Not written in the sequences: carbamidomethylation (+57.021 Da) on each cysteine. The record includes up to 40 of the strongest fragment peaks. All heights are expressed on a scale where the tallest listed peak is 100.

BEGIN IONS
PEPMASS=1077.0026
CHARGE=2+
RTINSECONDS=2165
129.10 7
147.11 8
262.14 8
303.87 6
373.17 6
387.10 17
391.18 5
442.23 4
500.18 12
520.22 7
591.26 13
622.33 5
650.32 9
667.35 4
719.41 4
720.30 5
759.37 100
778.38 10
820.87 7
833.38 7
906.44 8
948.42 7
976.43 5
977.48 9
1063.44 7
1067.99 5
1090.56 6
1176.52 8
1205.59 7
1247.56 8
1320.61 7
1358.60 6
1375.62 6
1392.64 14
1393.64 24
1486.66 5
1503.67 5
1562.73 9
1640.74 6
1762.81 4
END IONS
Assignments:
147.11	y1
262.14	y2
391.18	y3
520.22	y4
591.26	y5
720.30	y6
833.38	y7
948.42	y8
1063.44	y9
1176.52	y10
1247.56	y11
1375.62	y12
1503.67	y13
1640.74	y14
820.87	y14++
442.23	b4
650.32	b6
778.38	b7
906.44	b8
977.48	b9
1090.56	b10
1205.59	b11
1320.61	b12
1562.73	b14
1762.81	b16
129.10	y1-H2O
373.17	y3-H2O
1358.60	y12-NH3
1486.66	y13-NH3
976.43	y17-NH3++
622.33	a6
1067.99	precursor-H2O++
Potential peptides:
* ALQEAHQQALDDLQ(deam)AEEDK: near certain, 99%
Elemental formula: C89H141N25O37; Monoisotopic mass: 2151.9920 Da; Share of listed intensity explained: 55%; Cleavages seen: 15 of 18; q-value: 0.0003; Measured neutral mass: 2151.991 Da; Residues whose order the peaks leave open: A1-E4

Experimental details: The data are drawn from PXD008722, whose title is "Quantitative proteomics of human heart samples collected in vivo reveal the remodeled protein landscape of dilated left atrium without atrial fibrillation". Material from Homo sapiens was analysed. Conditions of this sample: material: right atrium biopsy; clinical group: mitral valve regurgitation; fraction: 1. Digestion enzyme: trypsin. Fragmentation: HCD; instrument: Q Exactive.